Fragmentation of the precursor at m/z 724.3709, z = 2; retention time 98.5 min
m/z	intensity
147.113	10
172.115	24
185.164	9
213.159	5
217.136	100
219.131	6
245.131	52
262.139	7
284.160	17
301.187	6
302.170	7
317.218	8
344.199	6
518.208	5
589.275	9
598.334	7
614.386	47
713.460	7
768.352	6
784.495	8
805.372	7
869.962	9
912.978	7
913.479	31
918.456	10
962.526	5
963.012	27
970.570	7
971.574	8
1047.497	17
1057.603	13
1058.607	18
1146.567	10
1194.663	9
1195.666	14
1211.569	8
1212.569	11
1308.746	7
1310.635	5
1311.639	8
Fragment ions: 147.113 y1 +K | 262.139 y2 +D | 805.372 y6 | 918.456 y7 +I | 1047.497 y8 +E | 1146.567 y9 +V | 302.170 b3 +STL | 284.160 b3-H2O
ID: STLVEIEDWLDK
Est. probability: 0.90
Molecular formula: C65H102N14O23 | Theoretical neutral mass: 1446.7242 Da | Cleavages seen: 6 of 11 | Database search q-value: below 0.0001 | Source protein: Myoferlin (MYOF, F1N3I4) | Protein positions: 748-759 | Protein's organism: Bos taurus | Neutral mass: 1446.727 Da | Residues whose order the peaks leave open: S1-L3, E7-L10
Looks chimeric with: MLVSSEDVLHSWAVPSLGLK (3+, m/z 723.39): 245.131 b2 | 317.218 y3 | 344.199 b3 | 614.386 y6 | 713.460 y7 | 784.495 y8 | 970.570 y9 | 1057.603 y10 | 1194.663 y11

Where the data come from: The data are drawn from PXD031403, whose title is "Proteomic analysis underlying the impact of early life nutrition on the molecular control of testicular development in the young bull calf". The sample comes from Bos taurus. Sample conditions: material: testes parenchyma. Digestion enzyme: trypsin. The spectra come from Q Exactive, and fragmentation was by HCD.